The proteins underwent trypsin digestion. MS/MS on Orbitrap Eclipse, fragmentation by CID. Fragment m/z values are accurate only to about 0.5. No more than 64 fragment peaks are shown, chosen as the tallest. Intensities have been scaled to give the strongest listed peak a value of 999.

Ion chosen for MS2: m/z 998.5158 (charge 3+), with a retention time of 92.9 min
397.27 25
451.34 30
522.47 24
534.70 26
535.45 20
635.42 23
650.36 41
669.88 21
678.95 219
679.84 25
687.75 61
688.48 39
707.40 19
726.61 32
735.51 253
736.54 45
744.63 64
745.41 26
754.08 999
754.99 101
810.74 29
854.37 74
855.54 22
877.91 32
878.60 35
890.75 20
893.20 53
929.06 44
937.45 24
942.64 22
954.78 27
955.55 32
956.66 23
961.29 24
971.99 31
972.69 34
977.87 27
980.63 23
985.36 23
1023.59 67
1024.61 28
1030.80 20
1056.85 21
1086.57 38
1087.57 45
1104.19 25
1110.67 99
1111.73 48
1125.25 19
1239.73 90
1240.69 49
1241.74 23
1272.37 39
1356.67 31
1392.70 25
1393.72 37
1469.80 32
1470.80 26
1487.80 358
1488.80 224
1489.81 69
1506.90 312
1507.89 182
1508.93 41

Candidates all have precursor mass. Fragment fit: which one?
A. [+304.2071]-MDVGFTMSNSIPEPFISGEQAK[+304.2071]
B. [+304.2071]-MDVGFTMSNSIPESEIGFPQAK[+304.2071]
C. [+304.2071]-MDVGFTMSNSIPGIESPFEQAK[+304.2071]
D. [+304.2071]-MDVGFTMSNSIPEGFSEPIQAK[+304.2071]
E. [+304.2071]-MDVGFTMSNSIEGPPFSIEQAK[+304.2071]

C

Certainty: confident
Identified fragments:
mz,ion
451.34,y1
522.47,y2
1023.59,y6
1110.67,y7
1239.73,y8
1506.90,y11
754.08,y11++
954.78,y15++
707.40,b4
955.55,b6
1086.57,b7
1487.80,b11
942.64,b15++
1356.67,b10-H2O
678.95,b10-H2O++
735.51,b11-H2O++
956.66,b6 isotope
1024.61,y6 isotope
1111.73,y7 isotope
1240.69,y8 isotope
1488.80,b11 isotope
1507.89,y11 isotope